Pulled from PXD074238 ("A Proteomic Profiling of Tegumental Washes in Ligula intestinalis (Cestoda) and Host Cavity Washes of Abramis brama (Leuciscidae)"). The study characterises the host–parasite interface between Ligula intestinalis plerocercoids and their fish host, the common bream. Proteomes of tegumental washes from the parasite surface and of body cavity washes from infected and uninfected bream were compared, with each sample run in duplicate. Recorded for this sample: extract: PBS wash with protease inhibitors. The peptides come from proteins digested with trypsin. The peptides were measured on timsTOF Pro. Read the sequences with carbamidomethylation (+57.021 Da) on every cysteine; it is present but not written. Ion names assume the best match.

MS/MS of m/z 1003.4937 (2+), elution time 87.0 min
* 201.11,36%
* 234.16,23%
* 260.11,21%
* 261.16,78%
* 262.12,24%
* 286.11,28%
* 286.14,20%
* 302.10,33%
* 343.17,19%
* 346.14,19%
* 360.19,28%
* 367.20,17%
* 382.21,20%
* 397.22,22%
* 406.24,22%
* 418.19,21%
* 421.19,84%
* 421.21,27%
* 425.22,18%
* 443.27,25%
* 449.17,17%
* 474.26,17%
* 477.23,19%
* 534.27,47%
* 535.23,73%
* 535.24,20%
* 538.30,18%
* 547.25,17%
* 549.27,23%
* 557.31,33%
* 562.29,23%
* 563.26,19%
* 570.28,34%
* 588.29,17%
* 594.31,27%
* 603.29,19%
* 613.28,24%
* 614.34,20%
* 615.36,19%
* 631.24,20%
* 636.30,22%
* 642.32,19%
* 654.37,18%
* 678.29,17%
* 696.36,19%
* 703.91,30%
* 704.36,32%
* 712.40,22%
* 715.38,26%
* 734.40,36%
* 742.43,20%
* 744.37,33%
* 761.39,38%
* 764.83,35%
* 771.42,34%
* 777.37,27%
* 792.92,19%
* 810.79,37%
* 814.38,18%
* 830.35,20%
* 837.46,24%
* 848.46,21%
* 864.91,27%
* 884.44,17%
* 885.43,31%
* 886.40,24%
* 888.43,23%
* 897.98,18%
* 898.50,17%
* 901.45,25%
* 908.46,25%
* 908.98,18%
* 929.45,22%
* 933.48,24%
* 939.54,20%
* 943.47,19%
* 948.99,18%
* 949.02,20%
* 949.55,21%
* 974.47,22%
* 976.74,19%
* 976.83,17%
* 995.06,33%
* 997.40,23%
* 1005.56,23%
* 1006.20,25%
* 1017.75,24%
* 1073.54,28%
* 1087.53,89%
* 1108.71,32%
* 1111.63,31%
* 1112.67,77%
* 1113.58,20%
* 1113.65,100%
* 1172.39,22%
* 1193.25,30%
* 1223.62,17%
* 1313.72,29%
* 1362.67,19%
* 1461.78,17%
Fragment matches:
mz,ion
570.28,y4
1087.53,y8
261.16,b2 +IF
421.19,b3 +C
534.27,b4 +L
864.91,y14-NH3++
744.37,b6-NH3
901.45,b8-H2O
First choice: IFCLNLSAPFICEFFK, 90%
Mods: only the fixed ones
Calculated monoisotopic mass: 2004.9842 Da
Precursor mass error: -5.6 ppm
Share of listed intensity explained: 15%
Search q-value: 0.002
Residues whose order the peaks leave open: I1-F2, N5-A8, P9-C12, E13-K16